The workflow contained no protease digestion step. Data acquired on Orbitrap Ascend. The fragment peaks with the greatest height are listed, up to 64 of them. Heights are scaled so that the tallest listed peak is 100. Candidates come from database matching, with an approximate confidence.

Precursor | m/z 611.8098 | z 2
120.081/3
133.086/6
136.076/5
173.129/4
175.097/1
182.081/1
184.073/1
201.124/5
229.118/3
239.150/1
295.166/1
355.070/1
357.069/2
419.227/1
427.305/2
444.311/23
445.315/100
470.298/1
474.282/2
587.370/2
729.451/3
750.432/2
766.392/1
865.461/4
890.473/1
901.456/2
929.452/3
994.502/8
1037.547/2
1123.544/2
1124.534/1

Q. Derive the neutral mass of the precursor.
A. 1221.605 Da, calculated as (m/z − 1.00728) × 2.

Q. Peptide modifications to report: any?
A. No reportable modification.

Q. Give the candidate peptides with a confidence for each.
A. VEEDYLWRI (confidence 0.99)

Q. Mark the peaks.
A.
474.282	y_3
587.370	y_4
750.432	y_5
865.461	y_6
994.502	y_7
1123.544	y_8
229.118	b_2
201.124	a_2
136.076	imm Y

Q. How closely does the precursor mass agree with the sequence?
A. The calculated value is m/z 611.8088, and the resulting error is +1.7 ppm.

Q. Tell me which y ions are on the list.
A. y3, y4, y5, y6, y7 and y8.

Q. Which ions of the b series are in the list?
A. b2.